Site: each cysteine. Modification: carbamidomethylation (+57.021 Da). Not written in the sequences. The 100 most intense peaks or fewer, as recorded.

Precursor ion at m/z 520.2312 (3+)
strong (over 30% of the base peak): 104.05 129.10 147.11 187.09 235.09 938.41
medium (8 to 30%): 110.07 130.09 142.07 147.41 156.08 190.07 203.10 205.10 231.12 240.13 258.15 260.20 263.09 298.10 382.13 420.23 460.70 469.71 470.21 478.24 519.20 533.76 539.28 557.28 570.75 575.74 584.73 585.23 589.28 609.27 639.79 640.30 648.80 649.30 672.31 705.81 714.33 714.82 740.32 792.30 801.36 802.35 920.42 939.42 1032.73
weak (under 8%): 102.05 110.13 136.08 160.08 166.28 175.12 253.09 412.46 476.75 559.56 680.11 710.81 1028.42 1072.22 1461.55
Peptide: MMTEKHEDHCLK
Estimated confidence: 99%
Other contenders: none close
PTMs: only the fixed ones | Molecular formula: C63H103N19O21S3 | Share of listed intensity explained: 68% | Measured neutral mass: 1557.672 Da | Residues the ladder does not order: T3-E4
Explained peaks:
y1-H2O: 129.10
imm. M: 104.05
a2: 235.09
y1: 147.11
y7: 938.41
imm. H: 110.07
y10 2+: 648.80
y4: 557.28
y6: 801.36
y10 2+ 13C: 649.30
y7 2+: 469.71
y11 2+: 714.33
y1-NH3: 130.09
y3: 420.23
y8 2+: 533.76
y7 13C: 939.42
internal EK-H2O: 240.13
y5: 672.31
y2: 260.20
y10-H2O 2+: 639.79
y7 2+ 13C: 470.21
y11-NH3 2+: 705.81
y9-H2O 2+: 589.28
internal HC: 298.10
internal HED: 382.13
y10-H2O 2+ 13C: 640.30
y7-H2O: 920.42
b6-H2O: 740.32
b2: 263.09
internal EK: 258.15
y4-H2O: 539.28
y7-H2O 2+: 460.70
y11 2+ 13C: 714.82
internal DH: 253.09
imm. E: 102.05

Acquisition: The sample: run type: standard. Fragmentation: HCD. The peptides are synthetic standards.